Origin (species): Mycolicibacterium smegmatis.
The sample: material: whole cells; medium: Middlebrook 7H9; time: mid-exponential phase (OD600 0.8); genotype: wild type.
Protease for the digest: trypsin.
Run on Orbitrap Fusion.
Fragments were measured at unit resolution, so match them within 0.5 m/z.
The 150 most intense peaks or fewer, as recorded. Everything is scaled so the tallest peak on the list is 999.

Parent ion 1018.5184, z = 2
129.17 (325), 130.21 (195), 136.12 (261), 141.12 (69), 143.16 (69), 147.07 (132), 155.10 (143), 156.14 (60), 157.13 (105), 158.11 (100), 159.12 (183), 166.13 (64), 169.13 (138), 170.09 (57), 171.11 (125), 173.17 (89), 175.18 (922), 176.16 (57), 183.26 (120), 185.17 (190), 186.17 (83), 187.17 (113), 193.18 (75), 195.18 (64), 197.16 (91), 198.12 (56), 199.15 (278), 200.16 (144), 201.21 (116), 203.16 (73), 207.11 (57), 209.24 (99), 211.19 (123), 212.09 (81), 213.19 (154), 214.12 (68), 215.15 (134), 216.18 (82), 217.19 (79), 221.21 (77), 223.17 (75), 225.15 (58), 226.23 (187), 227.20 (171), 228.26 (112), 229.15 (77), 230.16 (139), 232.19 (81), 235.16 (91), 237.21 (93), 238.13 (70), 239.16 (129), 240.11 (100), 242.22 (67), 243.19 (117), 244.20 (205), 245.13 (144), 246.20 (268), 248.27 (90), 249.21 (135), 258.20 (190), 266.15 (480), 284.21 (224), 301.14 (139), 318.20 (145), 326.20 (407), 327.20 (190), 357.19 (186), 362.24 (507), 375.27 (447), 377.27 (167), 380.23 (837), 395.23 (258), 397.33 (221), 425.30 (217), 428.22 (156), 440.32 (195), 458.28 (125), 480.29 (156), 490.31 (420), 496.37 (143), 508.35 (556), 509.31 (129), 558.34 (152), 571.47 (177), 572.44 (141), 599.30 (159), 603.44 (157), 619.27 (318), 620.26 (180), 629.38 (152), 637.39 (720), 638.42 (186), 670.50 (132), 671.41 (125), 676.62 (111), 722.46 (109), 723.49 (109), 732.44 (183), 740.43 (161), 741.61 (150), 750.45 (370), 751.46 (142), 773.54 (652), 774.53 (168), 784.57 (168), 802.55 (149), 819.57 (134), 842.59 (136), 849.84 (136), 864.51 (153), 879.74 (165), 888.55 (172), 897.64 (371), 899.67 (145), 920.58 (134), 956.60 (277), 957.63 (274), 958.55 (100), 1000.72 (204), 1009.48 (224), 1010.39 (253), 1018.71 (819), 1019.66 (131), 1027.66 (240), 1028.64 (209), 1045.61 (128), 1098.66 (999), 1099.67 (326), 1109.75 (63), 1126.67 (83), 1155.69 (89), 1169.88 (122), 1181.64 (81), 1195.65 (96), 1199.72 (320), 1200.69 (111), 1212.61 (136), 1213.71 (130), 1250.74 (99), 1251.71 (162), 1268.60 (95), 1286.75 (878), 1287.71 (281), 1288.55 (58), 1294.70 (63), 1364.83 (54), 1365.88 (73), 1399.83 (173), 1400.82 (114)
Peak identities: 175.18 is y1+ | 215.15 is a2+ | 225.15 is b2-H2O+ | 243.19 is b2+ | 246.20 is y2+ | 362.24 is b3-H2O+ | 375.27 is y3+ | 380.23 is b3+ | 480.29 is a4+ | 490.31 is y4+ | 508.35 is b4+ | 509.31 is b4+ isotope | 603.44 is y5+ | 619.27 is b5-H2O+ | 637.39 is b5+ | 638.42 is b5+ isotope | 722.46 is a6+ | 732.44 is b6-H2O+ | 750.45 is b6+ | 751.46 is b6+ isotope | 773.54 is y7+ | 774.53 is y7+ isotope | 819.57 is b7-H2O+ | 888.55 is y8+ | 897.64 is y16++ | 920.58 is b8-H2O+ | 1098.66 is y10+ | 1099.67 is y10+ isotope | 1199.72 is y11+ | 1200.69 is y11+ isotope | 1286.75 is y12+ | 1287.71 is y12+ isotope | 1399.83 is y13+ | 1400.82 is y13+ isotope
Interpretation: ELHQEISTPLDAVIDEAR (0.99)
Modifications: none
Explained intensity: 41%
Bonds covered: 14 of 17
Source protein: Mucin (MSMEI_4295, I7GC30)
Location: 83-100
Species: Mycolicibacterium smegmatis